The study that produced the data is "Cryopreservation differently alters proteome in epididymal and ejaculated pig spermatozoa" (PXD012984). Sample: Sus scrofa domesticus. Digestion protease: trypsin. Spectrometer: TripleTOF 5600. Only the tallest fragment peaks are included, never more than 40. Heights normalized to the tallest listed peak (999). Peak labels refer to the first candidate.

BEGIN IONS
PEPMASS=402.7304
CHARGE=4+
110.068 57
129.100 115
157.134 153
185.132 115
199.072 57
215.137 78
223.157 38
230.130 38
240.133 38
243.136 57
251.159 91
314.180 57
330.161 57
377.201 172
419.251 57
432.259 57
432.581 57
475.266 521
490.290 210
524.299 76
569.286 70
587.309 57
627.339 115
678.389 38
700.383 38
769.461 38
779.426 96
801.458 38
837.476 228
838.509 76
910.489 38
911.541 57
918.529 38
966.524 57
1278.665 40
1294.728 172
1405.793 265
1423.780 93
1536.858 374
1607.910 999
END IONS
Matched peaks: y3 at 377.201, y4 at 490.290, y5 at 627.339, y5^2+ at 314.180, y7 at 837.476, y7^2+ at 419.251, y8 at 966.524, y11 at 1294.728, y12 at 1423.780, y12^3+ at 475.266, y13 at 1536.858, b2 at 185.132, y12-H2O at 1405.793, a2 at 157.134, prec at 1607.910, internal IT at 215.137, internal LE at 243.136, imm(H) at 110.068
Leading candidate: ALESLKEPLHITEK, probability 0.99
Modified residues: none
Chemical formula: C72H122N18O23
Calculated monoisotopic mass: 1606.8930 Da
Precursor mass error: -0.3 ppm
Explained intensity: 75%
Cleavages seen: 8 of 13